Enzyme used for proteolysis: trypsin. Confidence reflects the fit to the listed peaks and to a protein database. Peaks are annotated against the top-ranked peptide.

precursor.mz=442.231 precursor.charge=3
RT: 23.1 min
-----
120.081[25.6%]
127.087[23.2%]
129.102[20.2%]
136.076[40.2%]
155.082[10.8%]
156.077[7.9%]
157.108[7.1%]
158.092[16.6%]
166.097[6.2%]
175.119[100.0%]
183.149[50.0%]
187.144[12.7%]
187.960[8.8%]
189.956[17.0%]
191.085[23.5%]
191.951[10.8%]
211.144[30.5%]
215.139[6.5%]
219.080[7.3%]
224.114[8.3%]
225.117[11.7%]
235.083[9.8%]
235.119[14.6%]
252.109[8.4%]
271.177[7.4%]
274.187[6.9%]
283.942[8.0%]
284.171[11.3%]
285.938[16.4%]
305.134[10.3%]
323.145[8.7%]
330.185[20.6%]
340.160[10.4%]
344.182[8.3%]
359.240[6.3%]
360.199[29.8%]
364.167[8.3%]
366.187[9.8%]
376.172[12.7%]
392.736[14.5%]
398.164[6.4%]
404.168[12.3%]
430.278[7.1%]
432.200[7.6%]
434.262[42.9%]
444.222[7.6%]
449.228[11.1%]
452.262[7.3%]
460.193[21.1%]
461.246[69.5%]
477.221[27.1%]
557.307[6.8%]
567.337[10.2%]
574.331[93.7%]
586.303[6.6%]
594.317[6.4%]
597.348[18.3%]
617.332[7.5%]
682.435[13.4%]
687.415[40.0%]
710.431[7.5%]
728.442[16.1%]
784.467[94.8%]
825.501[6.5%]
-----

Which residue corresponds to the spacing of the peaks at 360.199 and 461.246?
It works out to 101.047, which fits threonine (T) (residue mass 101.048).

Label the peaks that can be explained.
175.119 is y1, 784.467 is y7, 574.331 is y5, 461.246 is y4, 183.149 is internal PL-CO, 687.415 is y6, 211.144 is internal PL, 360.199 is y3, 477.221 is b5-CH4SO, 191.085 is a2, 158.092 is y1-NH3, 235.119 is internal HP, 392.736 is y7++, 187.144 is internal LT-CO, 155.082 is b2-CH4SO, 340.160 is b4-CH4SO, 323.145 is internal ANH, 252.109 is internal NH, 224.114 is internal NH-CO, 444.222 is y4-NH3, 452.262 is y8-H2O++, 219.080 is b2, 157.108 is y1-H2O, 557.307 is y5-NH3, 215.139 is internal LT

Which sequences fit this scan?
{"M(+15.99)AANHPLLTGQR": "near certain, 99%"}

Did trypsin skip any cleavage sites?
None were missed.

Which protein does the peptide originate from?
H(+)-transporting two-sector ATPase (PTSG_05568, F2UBK7, Salpingoeca rosetta), residues 214 to 225.

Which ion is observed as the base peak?
mz=175.119; ion=y1; description=the last residue (R), charge 1+